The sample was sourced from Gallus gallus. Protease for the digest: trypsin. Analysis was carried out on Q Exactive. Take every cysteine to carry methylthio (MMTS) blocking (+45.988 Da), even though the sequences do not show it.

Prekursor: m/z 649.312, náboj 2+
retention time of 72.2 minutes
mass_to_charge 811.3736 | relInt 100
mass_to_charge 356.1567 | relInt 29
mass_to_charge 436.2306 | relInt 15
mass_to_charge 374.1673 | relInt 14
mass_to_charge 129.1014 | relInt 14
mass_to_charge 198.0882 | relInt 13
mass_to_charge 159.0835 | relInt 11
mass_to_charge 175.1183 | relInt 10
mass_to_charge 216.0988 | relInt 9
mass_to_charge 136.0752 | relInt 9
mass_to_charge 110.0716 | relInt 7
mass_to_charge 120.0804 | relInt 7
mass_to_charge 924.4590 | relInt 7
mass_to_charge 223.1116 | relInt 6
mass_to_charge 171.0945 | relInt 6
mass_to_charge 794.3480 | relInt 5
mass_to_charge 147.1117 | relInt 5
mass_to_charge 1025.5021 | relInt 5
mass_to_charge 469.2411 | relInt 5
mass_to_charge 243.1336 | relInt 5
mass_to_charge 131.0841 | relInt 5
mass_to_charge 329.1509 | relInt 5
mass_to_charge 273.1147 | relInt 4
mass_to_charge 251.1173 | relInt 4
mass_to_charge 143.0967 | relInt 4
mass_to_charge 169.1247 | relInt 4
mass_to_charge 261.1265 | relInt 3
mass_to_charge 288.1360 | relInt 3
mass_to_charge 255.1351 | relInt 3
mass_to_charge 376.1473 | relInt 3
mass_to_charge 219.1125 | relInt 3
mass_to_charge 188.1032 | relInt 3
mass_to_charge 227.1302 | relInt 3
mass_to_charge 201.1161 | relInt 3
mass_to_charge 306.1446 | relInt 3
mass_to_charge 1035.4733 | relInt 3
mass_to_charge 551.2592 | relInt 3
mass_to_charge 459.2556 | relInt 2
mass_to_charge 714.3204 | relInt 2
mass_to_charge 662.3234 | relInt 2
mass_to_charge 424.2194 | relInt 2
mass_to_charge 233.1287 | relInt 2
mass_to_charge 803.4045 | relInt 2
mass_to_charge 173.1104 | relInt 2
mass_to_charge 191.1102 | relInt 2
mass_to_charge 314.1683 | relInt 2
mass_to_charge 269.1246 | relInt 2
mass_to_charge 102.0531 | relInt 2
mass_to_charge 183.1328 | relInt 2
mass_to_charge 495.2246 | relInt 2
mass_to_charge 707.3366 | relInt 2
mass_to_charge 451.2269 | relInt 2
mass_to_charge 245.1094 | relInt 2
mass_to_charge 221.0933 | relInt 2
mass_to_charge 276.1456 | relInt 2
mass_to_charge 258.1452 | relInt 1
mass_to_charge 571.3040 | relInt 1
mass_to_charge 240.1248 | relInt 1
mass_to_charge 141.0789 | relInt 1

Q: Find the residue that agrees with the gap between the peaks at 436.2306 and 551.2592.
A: The gap comes to 115.0286. The residue that fits is aspartate (D), residue mass 115.0269.

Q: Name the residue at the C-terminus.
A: It is arginine (R).

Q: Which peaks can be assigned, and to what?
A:
y1 +R: 175.1183
y3 +FN: 436.2306
y4 +D: 551.2592
y5 +Y: 714.3204
y6 +P: 811.3736
y7 +I: 924.4590
y8 +T: 1025.5021
b4: 374.1673
y6-NH3: 794.3480
b4-H2O: 356.1567
b5-H2O: 469.2411
a2: 131.0841
NT-CO internal: 188.1032
NT-H2O internal: 198.0882
NT internal: 216.0988
PYD internal: 376.1473
immonium F: 120.0804
immonium Y: 136.0752

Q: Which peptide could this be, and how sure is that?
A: SANTIPYDFNR
Probability correct: 99%

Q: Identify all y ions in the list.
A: y1, y3, y4, y5, y6, y7 and y8.

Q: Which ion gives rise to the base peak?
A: At m/z 811.3736 the ion is y6, which denotes the last 6 residues (PYDFNR), charge 1+.

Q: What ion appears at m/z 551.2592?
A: m/z 551.2592 corresponds to y4, i.e. the last 4 residues (DFNR), charge 1+.